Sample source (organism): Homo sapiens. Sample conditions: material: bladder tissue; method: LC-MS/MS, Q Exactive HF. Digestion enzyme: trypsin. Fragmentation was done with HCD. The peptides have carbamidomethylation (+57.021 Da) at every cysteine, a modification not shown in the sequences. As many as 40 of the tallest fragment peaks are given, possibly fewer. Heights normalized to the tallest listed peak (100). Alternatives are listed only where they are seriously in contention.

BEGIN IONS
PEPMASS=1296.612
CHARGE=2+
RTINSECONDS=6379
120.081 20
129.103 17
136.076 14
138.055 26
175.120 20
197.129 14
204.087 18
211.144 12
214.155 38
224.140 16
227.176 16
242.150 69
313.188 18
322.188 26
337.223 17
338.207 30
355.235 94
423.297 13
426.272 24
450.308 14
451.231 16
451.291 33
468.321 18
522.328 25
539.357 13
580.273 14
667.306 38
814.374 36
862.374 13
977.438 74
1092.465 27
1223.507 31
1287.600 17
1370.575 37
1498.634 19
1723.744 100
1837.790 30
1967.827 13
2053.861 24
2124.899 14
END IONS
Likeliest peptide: QLLLASENPQQFMDYFSEEFR
Confidence: 99%
Not ruled out: none
PTMs: none
Chemical formula: C117H170N28O37S
Cleavages seen: 17 of 20
Source protein: DNA/RNA-binding protein KIN17 (KIN, O60870)
Residues: 53-73
Taxon: Homo sapiens
Residues whose order the peaks leave open: Q1-L2, S6-E7, P9-Q10
Peak labels: imm. F at 120.08, imm. Y at 136.08, y1 at 175.12, a2 at 214.16, b2-18 at 224.14, internal LL at 227.18, b2 at 242.15, y2 at 322.19, b3-18 at 337.22, b3-17 at 338.21, b3 at 355.24, b4-18 at 450.31, y3 at 451.23, b4-17 at 451.29, b4 at 468.32, b5-17 at 522.33, b5 at 539.36, y4 at 580.27, y5 at 667.31, y6 at 814.37, y13^2 at 862.37, y7 at 977.44, y8 at 1092.47, y9 at 1223.51, p-18^2 at 1287.60, y10 at 1370.58, y11 at 1498.63, y13 at 1723.74, y14 at 1837.79, y16 at 2053.86, y17 at 2124.90